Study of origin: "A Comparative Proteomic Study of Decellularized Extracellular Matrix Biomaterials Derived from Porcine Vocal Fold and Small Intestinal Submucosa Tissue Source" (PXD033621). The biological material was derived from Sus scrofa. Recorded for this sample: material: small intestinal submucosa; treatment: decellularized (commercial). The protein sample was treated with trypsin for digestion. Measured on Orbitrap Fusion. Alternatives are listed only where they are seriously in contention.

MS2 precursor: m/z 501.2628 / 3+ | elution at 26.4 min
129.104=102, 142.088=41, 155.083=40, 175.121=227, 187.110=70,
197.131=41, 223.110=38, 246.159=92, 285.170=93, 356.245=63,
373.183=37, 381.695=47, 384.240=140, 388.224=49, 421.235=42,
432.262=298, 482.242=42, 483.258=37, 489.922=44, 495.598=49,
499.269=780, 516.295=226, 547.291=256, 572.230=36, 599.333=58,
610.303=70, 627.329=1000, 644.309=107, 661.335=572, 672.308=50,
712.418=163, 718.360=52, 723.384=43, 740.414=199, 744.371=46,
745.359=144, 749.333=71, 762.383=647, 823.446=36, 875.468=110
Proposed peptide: RQVDQLTNDK(cm)AR [leaning]
Observed mass: 1500.767 Da
Explained peaks:
129.104=102 <unknown>, 142.088=41 <unknown>, 155.083=40 <unknown>, 175.121=227 <y1>, 187.110=70 <unknown>,
197.131=41 <unknown>, 223.110=38 <unknown>, 246.159=92 <y2>, 285.170=93 <b2>, 356.245=63 <a3>,
373.183=37 <y6-17^2+>, 381.695=47 <y6^2+>, 384.240=140 <b3>, 388.224=49 <unknown>, 421.235=42 <b7^2+>,
432.262=298 <y3>, 482.242=42 <b4-17>, 483.258=37 <unknown>, 489.922=44 <unknown>, 495.598=49 <precursor-17^3+>,
499.269=780 <b4>, 516.295=226 <unknown>, 547.291=256 <y4>, 572.230=36 <unknown>, 599.333=58 <a5>,
610.303=70 <b5-17>, 627.329=1000 <b5>, 644.309=107 <y5-17>, 661.335=572 <y5>, 672.308=50 <unknown>,
712.418=163 <a6>, 718.360=52 <unknown>, 723.384=43 <b6-17>, 740.414=199 <b6>, 744.371=46 <y6-18>,
745.359=144 <y6-17>, 749.333=71 <unknown>, 762.383=647 <y6>, 823.446=36 <b7-18>, 875.468=110 <y7>